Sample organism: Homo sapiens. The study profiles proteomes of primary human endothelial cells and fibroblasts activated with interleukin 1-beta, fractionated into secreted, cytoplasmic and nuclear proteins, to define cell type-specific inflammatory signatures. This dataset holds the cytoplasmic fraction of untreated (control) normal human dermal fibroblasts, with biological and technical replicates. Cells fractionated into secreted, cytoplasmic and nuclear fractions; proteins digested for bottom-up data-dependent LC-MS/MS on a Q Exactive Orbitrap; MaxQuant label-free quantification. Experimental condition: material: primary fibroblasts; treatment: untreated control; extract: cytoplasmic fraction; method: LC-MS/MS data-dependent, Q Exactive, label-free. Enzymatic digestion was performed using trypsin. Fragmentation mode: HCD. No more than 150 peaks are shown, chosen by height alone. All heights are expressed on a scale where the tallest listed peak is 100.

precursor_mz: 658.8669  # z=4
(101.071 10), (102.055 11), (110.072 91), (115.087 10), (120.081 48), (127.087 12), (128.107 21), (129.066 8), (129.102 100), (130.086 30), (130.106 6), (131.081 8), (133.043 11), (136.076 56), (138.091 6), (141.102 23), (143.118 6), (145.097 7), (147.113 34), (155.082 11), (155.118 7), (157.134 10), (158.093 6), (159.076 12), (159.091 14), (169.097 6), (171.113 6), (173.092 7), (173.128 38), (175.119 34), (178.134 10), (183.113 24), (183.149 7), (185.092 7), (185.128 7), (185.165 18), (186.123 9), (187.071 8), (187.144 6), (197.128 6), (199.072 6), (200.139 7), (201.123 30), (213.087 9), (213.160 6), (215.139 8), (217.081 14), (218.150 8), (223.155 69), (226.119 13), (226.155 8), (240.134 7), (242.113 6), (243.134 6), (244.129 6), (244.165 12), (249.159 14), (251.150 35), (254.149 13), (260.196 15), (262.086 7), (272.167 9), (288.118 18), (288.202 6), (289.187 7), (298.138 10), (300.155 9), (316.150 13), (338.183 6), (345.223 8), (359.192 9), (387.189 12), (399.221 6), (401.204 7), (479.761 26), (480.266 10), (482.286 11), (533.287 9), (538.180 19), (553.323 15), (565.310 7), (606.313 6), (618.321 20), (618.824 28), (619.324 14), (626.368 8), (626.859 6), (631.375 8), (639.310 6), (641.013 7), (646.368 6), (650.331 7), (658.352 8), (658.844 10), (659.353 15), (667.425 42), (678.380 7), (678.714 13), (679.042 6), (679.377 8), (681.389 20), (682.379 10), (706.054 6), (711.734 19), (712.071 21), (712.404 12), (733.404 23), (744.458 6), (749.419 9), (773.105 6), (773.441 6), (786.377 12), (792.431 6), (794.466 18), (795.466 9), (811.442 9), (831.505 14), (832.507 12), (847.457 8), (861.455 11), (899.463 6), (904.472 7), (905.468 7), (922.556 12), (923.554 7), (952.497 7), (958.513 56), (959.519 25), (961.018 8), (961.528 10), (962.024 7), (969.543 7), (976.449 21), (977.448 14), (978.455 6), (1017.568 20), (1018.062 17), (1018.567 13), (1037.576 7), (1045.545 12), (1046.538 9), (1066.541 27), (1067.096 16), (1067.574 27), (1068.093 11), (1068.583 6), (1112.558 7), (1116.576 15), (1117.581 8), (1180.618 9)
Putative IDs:
* VTDAIVLLDREQGGKDKLQAHGIR 0.99
Modified residues: none
Chemical formula: C113H194N36O36
Monoisotopic mass: 2631.4456 Da
Error: -2.7 ppm
Cleavages seen: 16 of 23
Protein match: Uridine 5'-monophosphate synthase (UMPS, P11172)
Residues: 146-169
Neutral mass: 2631.438 Da
What each peak is: 110.07 Imm-H; 173.13 a2; 175.12 y1; 201.12 b2; 1067.57 b20-NH3^2; 183.11 b2-H2O; 712.07 y19^3 iso1; 681.39 y6; 1017.57 y18^2; 711.73 y19^3; 794.47 y7; 288.12 TDA internal; 1018.06 y18^2 iso1; 1067.10 y19^2; 553.32 y5; 1018.57 y18^2 iso2; 316.15 b3; 678.71 y18^3; 712.40 y19^3 iso2; 922.56 y8; 387.19 b4; 482.29 y4; 102.06 Imm-E; 101.07 Imm-Q; 961.53 y17^2 iso1; 298.14 b3-H2O; 811.44 y22^3; 795.47 y7 iso1; 749.42 y20^3; 359.19 a4; 300.16 DAI internal; 961.02 y17^2; 847.46 b16-NH3^2; 345.22 y3; 904.47 y16^2; 641.01 y17^3; 952.50 y17-NH3^2; 1037.58 y9; 923.55 y8 iso1; 401.20 TDAI internal; 962.02 y17^2 iso2; 288.20 y2; 399.22 DAIV internal; 158.09 y1-NH3; 773.11 y21^3; 773.44 y21^3 iso1